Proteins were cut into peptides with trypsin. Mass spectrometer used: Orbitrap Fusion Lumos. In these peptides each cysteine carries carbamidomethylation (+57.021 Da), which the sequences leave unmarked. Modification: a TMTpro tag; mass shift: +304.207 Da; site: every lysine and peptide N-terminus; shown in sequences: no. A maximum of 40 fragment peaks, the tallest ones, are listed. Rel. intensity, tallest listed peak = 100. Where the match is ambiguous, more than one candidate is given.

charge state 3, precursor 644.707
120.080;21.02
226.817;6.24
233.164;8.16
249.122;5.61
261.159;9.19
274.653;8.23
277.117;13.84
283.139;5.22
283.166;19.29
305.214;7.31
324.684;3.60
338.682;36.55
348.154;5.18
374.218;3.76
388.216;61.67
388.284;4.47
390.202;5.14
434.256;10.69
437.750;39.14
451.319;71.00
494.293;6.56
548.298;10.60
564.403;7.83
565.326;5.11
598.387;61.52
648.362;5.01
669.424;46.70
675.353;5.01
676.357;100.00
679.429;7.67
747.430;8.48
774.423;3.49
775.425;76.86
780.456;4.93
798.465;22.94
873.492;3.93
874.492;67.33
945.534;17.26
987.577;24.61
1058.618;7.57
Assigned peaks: F immonium at 120.080, internal-LF-CO at 233.164, internal-FE-CO at 249.122, internal-LF at 261.159, internal-FE at 277.117, tag ion at 305.214, internal-FEA at 348.154, internal-LFE at 390.202, b1 at 434.256, y1 at 451.319, b2 at 548.298, y2 at 598.387, a3 at 648.362, y3 at 669.424, b3 at 676.357, a4 at 747.430, b4 at 775.425, y4-H2O at 780.456, y4 at 798.465, b5 at 874.492, y5 at 945.534, b6 at 987.577, y6 at 1058.618
Plausible peptides:
1) ENQVVLFEAFK - 0.99
Elemental formula: C78[13C]14H144N16[15N]4O24
Matched intensity: 73%
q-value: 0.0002
Residues the ladder does not order: none